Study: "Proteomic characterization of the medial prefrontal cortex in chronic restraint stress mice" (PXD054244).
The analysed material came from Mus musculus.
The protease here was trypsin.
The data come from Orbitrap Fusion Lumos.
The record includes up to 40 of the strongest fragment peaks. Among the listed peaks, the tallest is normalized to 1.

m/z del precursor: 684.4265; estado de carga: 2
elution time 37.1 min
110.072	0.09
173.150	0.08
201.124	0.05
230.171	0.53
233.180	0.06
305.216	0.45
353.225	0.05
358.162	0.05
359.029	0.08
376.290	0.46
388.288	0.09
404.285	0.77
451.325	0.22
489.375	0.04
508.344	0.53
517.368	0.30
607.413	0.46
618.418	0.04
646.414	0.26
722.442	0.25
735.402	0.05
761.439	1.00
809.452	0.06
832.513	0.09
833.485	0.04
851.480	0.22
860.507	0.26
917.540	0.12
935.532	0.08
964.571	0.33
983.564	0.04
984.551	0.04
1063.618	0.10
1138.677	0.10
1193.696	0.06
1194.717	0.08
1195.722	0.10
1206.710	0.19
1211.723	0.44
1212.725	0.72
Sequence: [TMTpro]-VLEDVGK[TMTpro] (prob. 0.99)
Molecular formula: C49[13C]14H108N10[15N]4O18
Monoisotopic mass: 1366.8317 Da
Explained intensity: 66%
Cleavages seen: 6 of 6
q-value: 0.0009
Marked peaks:
305.216 → intact tag
358.162 → internal LED
376.290 → a(1)
404.285 → b(1)
451.325 → y(1)
489.375 → a(2)
508.344 → y(2)
517.368 → b(2)
607.413 → y(3)
618.418 → a(3)
646.414 → b(3)
722.442 → y(4)
761.439 → b(4)
832.513 → a(5)
833.485 → y(5)-H2O
851.480 → y(5)
860.507 → b(5)
917.540 → b(6)
964.571 → y(6)